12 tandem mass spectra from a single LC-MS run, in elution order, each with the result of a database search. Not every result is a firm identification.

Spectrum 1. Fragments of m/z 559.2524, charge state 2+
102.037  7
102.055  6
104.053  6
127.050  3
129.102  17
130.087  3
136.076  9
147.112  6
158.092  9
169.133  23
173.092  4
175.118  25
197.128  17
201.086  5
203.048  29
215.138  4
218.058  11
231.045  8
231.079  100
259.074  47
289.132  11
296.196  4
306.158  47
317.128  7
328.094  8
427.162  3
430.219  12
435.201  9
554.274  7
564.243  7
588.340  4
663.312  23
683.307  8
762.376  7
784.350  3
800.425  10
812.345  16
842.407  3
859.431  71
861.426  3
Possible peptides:
* M[Oxidation]E[Dehydrated]PVVEEMR 90%
PTMs: oxidation on M1 and dehydration on E2 | Formula: C46H76N12O16S2 | Explained intensity: 75% | Stretches of unproven order: M1-E2
Ions assigned:
m/z 102.055: imm E
m/z 104.053: imm M
m/z 158.092: y1-17
m/z 169.133: PV-28 internal
m/z 175.118: y1
m/z 197.128: PV internal
m/z 231.079: a2
m/z 259.074: b2
m/z 289.132: y2-17
m/z 296.196: PVV internal
m/z 306.158: y2
m/z 430.219: y7^2
m/z 435.201: y3
m/z 564.243: y4
m/z 663.312: y5
m/z 683.307: b6
m/z 762.376: y6
m/z 784.350: a7
m/z 812.345: b7
m/z 842.407: y7-17
m/z 859.431: y7

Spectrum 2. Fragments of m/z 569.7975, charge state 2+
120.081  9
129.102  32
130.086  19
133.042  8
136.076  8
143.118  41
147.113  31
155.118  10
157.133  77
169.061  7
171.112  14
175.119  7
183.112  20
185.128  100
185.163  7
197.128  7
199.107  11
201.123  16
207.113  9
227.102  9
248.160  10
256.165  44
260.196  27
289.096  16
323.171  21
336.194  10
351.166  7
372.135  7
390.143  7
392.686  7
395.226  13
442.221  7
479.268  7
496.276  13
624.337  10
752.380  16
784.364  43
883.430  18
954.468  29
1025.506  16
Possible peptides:
* IAAVC[Carbamidomethyl]QTFTK 99%
PTMs: carbamidomethylation on C5 | Formula: C50H83N13O15S | Explained intensity: 74% | Cleavage: one end was not made by the enzyme | Stretches of unproven order: none
Ions assigned:
m/z 120.081: imm F
m/z 129.102: y1-18
m/z 130.086: y1-17
m/z 133.042: imm C(cam)
m/z 143.118: AV-28 internal
m/z 147.113: y1
m/z 157.133: a2
m/z 171.112: AV internal
m/z 185.128: b2
m/z 248.160: y2
m/z 256.165: b3
m/z 289.096: C[Carbamidomethyl]Q internal
m/z 372.135: C[Carbamidomethyl]QT-18 internal
m/z 390.143: C[Carbamidomethyl]QT internal
m/z 392.686: y6^2
m/z 395.226: y3
m/z 442.221: y7^2
m/z 496.276: y4
m/z 624.337: y5
m/z 784.364: y6
m/z 883.430: y7
m/z 954.468: y8
m/z 1025.506: y9

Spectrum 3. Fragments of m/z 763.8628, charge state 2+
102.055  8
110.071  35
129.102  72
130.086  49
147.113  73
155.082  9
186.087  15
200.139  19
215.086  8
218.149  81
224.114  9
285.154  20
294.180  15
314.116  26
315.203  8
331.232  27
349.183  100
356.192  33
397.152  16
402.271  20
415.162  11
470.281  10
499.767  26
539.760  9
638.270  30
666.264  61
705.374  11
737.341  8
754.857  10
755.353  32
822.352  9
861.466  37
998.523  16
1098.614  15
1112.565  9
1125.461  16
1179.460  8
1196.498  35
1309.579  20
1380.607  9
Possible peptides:
* C[Pyro-carbamidomethyl]VATNHVGSSEALAK 70%
Ions assigned:
m/z 102.055: imm E
m/z 110.071: imm H
m/z 129.102: y1-18
m/z 130.086: y1-17
m/z 147.113: y1
m/z 200.139: y2-18
m/z 215.086: a2
m/z 218.149: y2
m/z 314.116: b3
m/z 331.232: y3
m/z 397.152: b4-18
m/z 402.271: y4
m/z 415.162: b4
m/z 499.767: y10^2
m/z 638.270: a6
m/z 666.264: b6
m/z 705.374: y7
m/z 754.857: prec-18^2
m/z 755.353: prec-17^2
m/z 822.352: b8
m/z 861.466: y9
m/z 998.523: y10
m/z 1112.565: y11
m/z 1125.461: b11
m/z 1179.460: b12-17
m/z 1196.498: b12
m/z 1309.579: b13
m/z 1380.607: b14

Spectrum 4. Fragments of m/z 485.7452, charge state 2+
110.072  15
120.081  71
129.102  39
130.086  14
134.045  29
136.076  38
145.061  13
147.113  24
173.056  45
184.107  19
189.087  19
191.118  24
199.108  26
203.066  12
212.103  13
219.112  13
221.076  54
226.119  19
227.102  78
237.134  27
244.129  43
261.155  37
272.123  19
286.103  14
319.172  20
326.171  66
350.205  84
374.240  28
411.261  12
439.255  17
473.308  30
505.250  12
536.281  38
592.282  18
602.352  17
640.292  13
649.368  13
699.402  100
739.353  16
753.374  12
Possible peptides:
* VHLDAITSD 99%
PTMs: none | Formula: C41H67N11O16 | Explained intensity: 16% | Cleavage: one end was not made by the enzyme | Stretches of unproven order: V1-H2, L3-A5
Ions assigned:
m/z 110.072: imm H
m/z 134.045: y1
m/z 203.066: y2-18
m/z 221.076: y2
m/z 237.134: b2
m/z 536.281: b5
m/z 649.368: b6

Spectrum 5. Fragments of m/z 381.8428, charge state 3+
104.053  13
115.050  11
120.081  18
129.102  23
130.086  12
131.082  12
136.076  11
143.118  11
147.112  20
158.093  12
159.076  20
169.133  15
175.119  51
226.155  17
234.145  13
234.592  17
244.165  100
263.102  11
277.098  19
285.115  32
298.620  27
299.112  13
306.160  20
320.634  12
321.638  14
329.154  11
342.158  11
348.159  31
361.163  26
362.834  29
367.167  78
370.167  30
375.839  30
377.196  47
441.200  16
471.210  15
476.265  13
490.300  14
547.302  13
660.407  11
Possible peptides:
* GGTLETAVAMR and a calcium ion in place of two protons (+37.947 Da), position not fixed by the fragments 90%
Ions assigned:
m/z 104.053: imm M
m/z 115.050: b2
m/z 158.093: y1-17
m/z 175.119: y1
m/z 306.160: y2
m/z 362.834: y10^3
m/z 375.839: prec-18^3
m/z 377.196: y3
m/z 476.265: y4
m/z 547.302: y5

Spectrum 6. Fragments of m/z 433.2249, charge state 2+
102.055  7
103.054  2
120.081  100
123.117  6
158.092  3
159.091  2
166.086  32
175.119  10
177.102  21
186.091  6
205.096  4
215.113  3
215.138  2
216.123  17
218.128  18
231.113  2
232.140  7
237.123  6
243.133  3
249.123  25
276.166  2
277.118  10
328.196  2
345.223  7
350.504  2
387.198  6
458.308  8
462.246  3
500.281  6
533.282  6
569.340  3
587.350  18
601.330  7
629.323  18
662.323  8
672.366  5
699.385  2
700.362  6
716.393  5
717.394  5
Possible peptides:
* RTELEAF 90%
PTMs: none | Formula: C38H60N10O13 | Explained intensity: 49% | Cleavage: one end was not made by the enzyme | Stretches of unproven order: R1-E3
Ions assigned:
m/z 102.055: imm E
m/z 120.081: imm F
m/z 166.086: y1
m/z 215.138: EL-28 internal
m/z 237.123: y2
m/z 243.133: EL internal
m/z 387.198: b3
m/z 500.281: b4
m/z 601.330: a5
m/z 629.323: b5
m/z 672.366: a6
m/z 700.362: b6

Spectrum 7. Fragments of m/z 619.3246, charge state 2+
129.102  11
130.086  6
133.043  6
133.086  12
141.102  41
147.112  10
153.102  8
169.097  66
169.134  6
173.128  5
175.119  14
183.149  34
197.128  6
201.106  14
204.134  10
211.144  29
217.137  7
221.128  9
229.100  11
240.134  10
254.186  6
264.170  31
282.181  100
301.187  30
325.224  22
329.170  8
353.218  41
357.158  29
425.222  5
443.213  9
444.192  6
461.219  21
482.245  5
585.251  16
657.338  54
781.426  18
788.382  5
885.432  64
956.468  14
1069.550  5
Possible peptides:
* APLAPMPVC[Carbamidomethyl]PGK 99%
PTMs: carbamidomethylation on C9 | Formula: C55H92N14O14S2 | Explained intensity: 88% | Cleavage: one end was not made by the enzyme | Stretches of unproven order: A1-P2, P7-V8
Ions assigned:
m/z 129.102: y1-18
m/z 130.086: y1-17
m/z 133.043: imm C(cam)
m/z 141.102: a2
m/z 147.112: y1
m/z 169.097: b2
m/z 169.134: PV-28 internal
m/z 183.149: PL-28 internal
m/z 197.128: PV internal
m/z 201.106: PM-28 internal
m/z 204.134: y2
m/z 211.144: PL internal
m/z 229.100: PM internal
m/z 254.186: a3
m/z 264.170: b3-18
m/z 282.181: b3
m/z 301.187: y3
m/z 325.224: a4
m/z 329.170: y6^2
m/z 353.218: b4
m/z 357.158: PVC[Carbamidomethyl] internal
m/z 425.222: PMPV internal
m/z 444.192: y4-17
m/z 461.219: y4
m/z 585.251: PMPVC[Carbamidomethyl] internal
m/z 657.338: y6
m/z 788.382: y7
m/z 885.432: y8
m/z 956.468: y9
m/z 1069.550: y10

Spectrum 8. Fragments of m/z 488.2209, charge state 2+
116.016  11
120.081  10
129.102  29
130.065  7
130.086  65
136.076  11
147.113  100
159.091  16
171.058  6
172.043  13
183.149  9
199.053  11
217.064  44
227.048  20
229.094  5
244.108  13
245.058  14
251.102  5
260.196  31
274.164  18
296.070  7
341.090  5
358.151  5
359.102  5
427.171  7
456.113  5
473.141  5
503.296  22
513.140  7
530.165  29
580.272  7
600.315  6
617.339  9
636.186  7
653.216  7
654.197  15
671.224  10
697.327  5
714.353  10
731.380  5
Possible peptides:
* C[Pyro-carbamidomethyl]TNNGWIK 75%
Ions assigned:
m/z 116.016: a1
m/z 129.102: y1-18
m/z 130.086: y1-17
m/z 147.113: y1
m/z 159.091: imm W
m/z 217.064: a2
m/z 227.048: b2-18
m/z 229.094: NN internal
m/z 244.108: GW internal
m/z 245.058: b2
m/z 260.196: y2
m/z 341.090: b3-18
m/z 358.151: NGW internal
m/z 359.102: b3
m/z 456.113: b4-17
m/z 473.141: b4
m/z 503.296: y4
m/z 513.140: b5-17
m/z 530.165: b5
m/z 600.315: y5-17
m/z 617.339: y5
m/z 714.353: y6-17
m/z 731.380: y6

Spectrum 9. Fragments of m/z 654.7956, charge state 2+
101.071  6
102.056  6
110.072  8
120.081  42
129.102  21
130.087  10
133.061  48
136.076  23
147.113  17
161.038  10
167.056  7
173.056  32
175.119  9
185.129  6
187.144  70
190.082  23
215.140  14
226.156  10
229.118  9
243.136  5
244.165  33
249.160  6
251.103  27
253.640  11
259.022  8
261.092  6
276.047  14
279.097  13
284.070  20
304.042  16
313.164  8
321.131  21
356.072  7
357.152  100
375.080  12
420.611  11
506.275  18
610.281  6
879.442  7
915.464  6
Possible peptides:
* TIEEHFTNFGN 70%
Ions assigned:
m/z 102.056: imm E
m/z 110.072: imm H
m/z 120.081: imm F
m/z 133.061: y1
m/z 173.056: y2-17
m/z 187.144: a2
m/z 190.082: y2
m/z 215.140: b2
m/z 610.281: b5

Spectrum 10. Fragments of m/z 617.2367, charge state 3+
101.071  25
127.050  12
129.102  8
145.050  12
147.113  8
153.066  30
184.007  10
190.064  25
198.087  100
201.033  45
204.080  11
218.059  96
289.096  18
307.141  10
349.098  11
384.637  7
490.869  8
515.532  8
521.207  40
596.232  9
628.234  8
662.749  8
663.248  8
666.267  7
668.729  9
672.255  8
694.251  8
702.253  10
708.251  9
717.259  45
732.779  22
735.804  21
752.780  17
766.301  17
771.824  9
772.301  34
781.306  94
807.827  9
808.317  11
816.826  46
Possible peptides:
* GC[Carbamidomethyl]APGSEVGSPFC[Carbamidomethyl]AQC[Carbamidomethyl]K, carrying a calcium ion in place of two protons (+37.947 Da) at an undetermined site 40%
Ions assigned:
m/z 101.071: imm Q
m/z 129.102: y1-18
m/z 147.113: y1
m/z 190.064: a2
m/z 218.059: b2
m/z 289.096: b3
m/z 307.141: y2
m/z 521.207: y14^3
m/z 666.267: y5
m/z 732.779: y13^2
m/z 772.301: y14-18^2
m/z 781.306: y14^2
m/z 807.827: y15-18^2
m/z 808.317: y15-17^2
m/z 816.826: y15^2

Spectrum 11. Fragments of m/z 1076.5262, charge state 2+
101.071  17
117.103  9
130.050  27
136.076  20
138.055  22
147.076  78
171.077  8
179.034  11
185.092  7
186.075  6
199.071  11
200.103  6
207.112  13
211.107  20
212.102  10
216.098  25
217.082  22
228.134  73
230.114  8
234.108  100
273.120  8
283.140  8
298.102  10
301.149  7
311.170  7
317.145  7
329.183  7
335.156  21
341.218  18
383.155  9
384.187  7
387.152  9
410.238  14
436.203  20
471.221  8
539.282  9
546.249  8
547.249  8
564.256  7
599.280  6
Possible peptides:
* VQLSQSLDNLQQYAQTTSQ 90%
PTMs: none | Formula: C90H146N26O35 | Explained intensity: 79% | Cleavage: one end was not made by the enzyme | Stretches of unproven order: V1-Q2, S4-A14
Ions assigned:
m/z 101.071: imm Q
m/z 130.050: y1-17
m/z 136.076: imm Y
m/z 147.076: y1
m/z 200.103: AQ internal
m/z 211.107: b2-17
m/z 212.102: QT-18 internal
m/z 216.098: y2-18
m/z 217.082: y2-17
m/z 228.134: b2
m/z 230.114: QT internal
m/z 234.108: y2
m/z 283.140: AQT-18 internal
m/z 301.149: AQT internal
m/z 311.170: QLS-18 internal
m/z 317.145: y3-18
m/z 329.183: QLS internal
m/z 335.156: y3
m/z 341.218: b3
m/z 410.238: b4-18
m/z 436.203: y4
m/z 471.221: DNLQ internal
m/z 539.282: b5-17
m/z 546.249: y5-18
m/z 564.256: y5

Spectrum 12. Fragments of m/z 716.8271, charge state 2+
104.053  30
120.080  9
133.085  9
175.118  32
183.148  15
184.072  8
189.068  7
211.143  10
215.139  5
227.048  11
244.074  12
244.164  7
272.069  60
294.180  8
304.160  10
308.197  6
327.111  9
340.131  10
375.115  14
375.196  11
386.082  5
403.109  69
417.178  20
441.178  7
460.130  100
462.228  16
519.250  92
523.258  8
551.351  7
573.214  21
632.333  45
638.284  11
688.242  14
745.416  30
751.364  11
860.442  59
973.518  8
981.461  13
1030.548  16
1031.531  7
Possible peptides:
* C[Carbamidomethyl]Q[Ammonia-loss]MGLDLLGSAER 75%
Ions assigned:
m/z 104.053: imm M
m/z 175.118: y1
m/z 189.068: MG internal
m/z 244.074: a2
m/z 272.069: b2
m/z 304.160: y2
m/z 375.115: a3
m/z 375.196: y3
m/z 386.082: b3-17
m/z 403.109: b3
m/z 417.178: MGLD internal
m/z 460.130: b4
m/z 462.228: y4
m/z 519.250: y5
m/z 573.214: b5
m/z 632.333: y6
m/z 688.242: b6
m/z 745.416: y7
m/z 860.442: y8
m/z 973.518: y9
m/z 1030.548: y10

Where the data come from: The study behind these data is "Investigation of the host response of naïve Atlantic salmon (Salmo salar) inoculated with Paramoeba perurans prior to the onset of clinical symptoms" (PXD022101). This one is from Salmo salar. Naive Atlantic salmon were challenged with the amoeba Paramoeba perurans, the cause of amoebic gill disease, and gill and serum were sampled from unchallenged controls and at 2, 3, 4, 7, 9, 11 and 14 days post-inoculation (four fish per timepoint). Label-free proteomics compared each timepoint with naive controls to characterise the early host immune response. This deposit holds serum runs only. The sample: material: blood serum. Enzyme: trypsin. MS/MS on Q Exactive, fragmentation by HCD.